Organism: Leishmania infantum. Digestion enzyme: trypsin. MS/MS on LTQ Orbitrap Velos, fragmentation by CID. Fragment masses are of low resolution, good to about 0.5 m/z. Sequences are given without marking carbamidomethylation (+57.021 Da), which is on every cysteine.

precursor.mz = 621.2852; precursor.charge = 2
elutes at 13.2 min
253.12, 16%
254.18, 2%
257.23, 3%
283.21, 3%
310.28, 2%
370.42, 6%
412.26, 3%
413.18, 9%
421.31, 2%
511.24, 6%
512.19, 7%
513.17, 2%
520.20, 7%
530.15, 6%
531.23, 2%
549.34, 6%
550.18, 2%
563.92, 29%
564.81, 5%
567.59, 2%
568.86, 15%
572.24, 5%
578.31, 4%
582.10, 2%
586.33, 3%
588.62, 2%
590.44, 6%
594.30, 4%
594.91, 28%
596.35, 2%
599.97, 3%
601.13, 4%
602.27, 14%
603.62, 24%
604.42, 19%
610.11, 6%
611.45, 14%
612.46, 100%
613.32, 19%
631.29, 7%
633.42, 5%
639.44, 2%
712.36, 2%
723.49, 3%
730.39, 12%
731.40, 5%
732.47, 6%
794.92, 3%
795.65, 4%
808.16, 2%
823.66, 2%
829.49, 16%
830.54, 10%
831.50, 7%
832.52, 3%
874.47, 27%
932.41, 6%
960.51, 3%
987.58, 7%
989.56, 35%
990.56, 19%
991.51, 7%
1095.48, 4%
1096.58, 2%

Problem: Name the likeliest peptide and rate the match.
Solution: DHCVVTGYYK
Certainty: 99%

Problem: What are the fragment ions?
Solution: precursor-H2O 2+ (612.46); y8 (989.56); y9 2+ (563.92); y8 M+1 (990.56); y7 (829.49); b2 (253.12); b5 (611.45); y6 (730.39); y7 M+1 (830.54); b3 (413.18); y5 (631.29); b4 (512.19); b8 (932.41); y6 M+1 (731.40); b9 (1095.48); y2 (310.28); b9 M+1 (1096.58)

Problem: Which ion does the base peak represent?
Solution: Assignment for m/z 612.46: precursor-H2O 2+, i.e. the whole peptide after loss of water.